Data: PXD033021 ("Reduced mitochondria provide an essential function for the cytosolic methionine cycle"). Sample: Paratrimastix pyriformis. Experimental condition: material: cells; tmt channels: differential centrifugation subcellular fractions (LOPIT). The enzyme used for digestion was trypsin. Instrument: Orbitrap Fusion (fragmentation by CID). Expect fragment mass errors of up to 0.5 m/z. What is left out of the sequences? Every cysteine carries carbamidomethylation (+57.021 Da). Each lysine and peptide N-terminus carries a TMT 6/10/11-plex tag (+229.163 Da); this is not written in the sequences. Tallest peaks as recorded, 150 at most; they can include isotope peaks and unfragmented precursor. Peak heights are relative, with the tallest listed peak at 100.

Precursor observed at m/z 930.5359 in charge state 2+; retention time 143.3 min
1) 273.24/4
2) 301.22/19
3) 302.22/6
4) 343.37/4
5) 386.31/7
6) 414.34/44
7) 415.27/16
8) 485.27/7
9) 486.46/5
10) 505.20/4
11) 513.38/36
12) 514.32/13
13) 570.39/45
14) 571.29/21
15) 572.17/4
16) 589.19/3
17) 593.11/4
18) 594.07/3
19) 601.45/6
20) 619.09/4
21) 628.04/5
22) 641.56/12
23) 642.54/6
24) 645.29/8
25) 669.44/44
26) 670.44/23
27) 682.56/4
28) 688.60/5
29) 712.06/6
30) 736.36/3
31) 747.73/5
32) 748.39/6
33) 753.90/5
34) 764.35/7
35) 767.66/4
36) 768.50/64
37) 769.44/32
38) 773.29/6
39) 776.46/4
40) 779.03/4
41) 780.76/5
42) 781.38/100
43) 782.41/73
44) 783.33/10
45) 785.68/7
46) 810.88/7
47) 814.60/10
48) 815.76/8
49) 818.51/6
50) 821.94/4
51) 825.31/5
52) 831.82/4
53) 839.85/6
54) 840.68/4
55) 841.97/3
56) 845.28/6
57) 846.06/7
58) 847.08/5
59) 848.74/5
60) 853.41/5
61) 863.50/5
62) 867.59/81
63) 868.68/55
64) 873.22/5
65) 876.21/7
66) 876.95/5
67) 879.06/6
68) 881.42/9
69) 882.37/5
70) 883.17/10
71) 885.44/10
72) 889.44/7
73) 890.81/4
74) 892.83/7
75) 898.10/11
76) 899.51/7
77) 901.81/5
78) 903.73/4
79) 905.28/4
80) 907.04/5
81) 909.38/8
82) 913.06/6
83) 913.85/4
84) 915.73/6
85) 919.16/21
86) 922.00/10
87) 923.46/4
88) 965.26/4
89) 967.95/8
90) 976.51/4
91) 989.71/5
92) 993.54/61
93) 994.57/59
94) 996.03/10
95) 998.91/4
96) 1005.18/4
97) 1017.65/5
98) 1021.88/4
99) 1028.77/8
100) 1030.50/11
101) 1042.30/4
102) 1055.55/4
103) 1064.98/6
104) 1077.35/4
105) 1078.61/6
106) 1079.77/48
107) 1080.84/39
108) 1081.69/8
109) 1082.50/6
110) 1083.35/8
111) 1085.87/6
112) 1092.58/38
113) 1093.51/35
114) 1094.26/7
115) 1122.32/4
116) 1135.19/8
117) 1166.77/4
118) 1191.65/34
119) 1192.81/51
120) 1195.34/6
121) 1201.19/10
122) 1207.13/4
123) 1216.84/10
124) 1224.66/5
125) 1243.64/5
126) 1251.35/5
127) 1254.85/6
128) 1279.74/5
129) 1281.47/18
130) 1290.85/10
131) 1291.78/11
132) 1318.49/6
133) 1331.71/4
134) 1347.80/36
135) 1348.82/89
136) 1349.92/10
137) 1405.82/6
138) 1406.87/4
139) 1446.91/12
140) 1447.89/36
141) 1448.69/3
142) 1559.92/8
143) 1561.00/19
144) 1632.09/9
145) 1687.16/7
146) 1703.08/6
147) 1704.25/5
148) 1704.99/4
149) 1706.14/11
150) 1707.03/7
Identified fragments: 781.38 is y6; 993.54 is y8; 1092.58 is y9; 1191.65 is y10; 1290.85 is y11; 1347.80 is y12; 1446.91 is y13; 1559.92 is y14; 301.22 is b1; 414.34 is b2; 513.38 is b3; 570.39 is b4; 669.44 is b5; 768.50 is b6; 867.59 is b7; 1079.77 is b9; 976.51 is y8-NH3; 1224.66 is b10-H2O; 273.24 is a1; 386.31 is a2; 641.56 is a5; 415.27 is b2 iso1; 514.32 is b3 iso1; 571.29 is b4 iso1; 670.44 is b5 iso1; 769.44 is b6 iso1; 868.68 is b7 iso1; 1080.84 is b9 iso1
Ranked matches: {"ALVGVVVPDYCGLLR": "99%"}
Modifications: only the fixed ones
Chemical formula: C82[13C]4H143N20[15N]O22S
Theoretical neutral mass: 1859.0542 Da
Mass error: +1.6 ppm
Bonds covered: 8 of 14
Protein match: Long chain acyl-CoA synthetase 7 (PAPYR_3530, A0ABQ8UMS4)
Residues: 592-606